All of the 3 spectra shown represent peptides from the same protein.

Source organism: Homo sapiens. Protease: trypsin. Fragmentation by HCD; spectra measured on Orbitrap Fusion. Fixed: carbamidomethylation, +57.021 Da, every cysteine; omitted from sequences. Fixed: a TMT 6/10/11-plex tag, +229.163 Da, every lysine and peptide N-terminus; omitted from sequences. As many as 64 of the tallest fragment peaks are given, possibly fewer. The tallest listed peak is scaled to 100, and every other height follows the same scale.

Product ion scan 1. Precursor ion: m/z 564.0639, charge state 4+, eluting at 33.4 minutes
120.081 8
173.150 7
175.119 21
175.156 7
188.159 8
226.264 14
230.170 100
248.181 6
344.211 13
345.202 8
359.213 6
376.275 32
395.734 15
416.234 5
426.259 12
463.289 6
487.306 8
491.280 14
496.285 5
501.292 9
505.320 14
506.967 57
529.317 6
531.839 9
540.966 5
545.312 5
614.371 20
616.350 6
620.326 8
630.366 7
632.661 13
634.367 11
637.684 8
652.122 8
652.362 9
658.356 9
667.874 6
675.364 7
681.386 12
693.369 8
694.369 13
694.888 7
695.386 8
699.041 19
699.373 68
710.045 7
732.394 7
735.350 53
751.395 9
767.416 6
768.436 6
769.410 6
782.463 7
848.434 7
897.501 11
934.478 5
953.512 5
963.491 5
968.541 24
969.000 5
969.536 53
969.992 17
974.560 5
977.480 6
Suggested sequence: NFEDLEKEREEK (confidence 0.99)
Ion assignments:
230.170 intact tag
506.967 y8+++
735.350 b4+
376.275 y1+
395.734 y4++
491.280 b2+
505.320 y2+
344.211 b1+
426.259 y6+++
634.367 y3+
620.326 b3+
695.386 y7-NH3++ M+1
120.081 imm(F)
487.306 y2-H2O+
694.888 y7-NH3++
848.434 b5+
732.394 b8++
630.366 y6-NH3++
667.874 b7++
463.289 a2+
977.480 b6+
616.350 y3-H2O+
545.312 y9+++

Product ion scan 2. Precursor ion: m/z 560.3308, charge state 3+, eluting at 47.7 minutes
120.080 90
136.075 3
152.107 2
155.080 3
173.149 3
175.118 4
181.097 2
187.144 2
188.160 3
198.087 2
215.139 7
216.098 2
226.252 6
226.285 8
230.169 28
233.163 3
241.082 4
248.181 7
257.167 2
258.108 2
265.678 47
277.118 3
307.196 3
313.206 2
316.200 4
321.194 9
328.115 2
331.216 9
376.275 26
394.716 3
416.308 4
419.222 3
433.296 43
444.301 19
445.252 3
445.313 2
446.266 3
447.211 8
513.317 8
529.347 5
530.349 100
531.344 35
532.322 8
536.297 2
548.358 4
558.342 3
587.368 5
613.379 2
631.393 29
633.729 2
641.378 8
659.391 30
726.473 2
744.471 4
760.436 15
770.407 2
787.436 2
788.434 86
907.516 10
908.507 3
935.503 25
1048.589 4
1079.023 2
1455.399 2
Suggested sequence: TISQEFLTPGK (confidence 0.99)
Ion assignments:
530.349 y3+
120.080 imm(F)
788.434 b5+
265.678 y3++
433.296 y2+
659.391 b4+
631.393 y4+
230.169 intact tag
376.275 y1+
935.503 b6+
444.301 b2+
760.436 a5+
331.216 b1+
641.378 b4-H2O+
513.317 b3-H2O+
215.139 internal-LT
416.308 a2+
1048.589 b7+
316.200 y4++
155.080 internal-PG
307.196 y4-H2O++
277.118 internal-EF
216.098 internal-SQ
258.108 internal-QE
726.473 y5-H2O+
198.087 internal-SQ-H2O
187.144 internal-LT-CO
257.167 y3-NH3++

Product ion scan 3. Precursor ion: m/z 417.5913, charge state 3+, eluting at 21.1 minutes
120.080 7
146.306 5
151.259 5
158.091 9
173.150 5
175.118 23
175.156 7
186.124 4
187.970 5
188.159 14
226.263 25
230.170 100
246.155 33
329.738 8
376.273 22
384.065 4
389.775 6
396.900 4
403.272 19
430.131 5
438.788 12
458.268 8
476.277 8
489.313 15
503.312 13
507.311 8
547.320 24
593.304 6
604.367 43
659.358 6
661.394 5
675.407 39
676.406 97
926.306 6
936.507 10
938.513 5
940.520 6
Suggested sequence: KAFAEAR (confidence 0.98)
Ion assignments:
230.170 intact tag
246.155 y2+
175.118 y1+
403.272 b3++
503.312 b5++
438.788 b4++
158.091 y1-NH3+
329.738 b2++
120.080 imm(F)
593.304 y5+

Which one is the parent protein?
Nexilin (NEXN, Q0ZGT2).

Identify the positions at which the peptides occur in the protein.
NFEDLEKEREEK (188-199), KAFAEAR (342-348), TISQEFLTPGK (363-373).

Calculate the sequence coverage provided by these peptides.
The protein has 675 residues and they cover 30 of them (4%).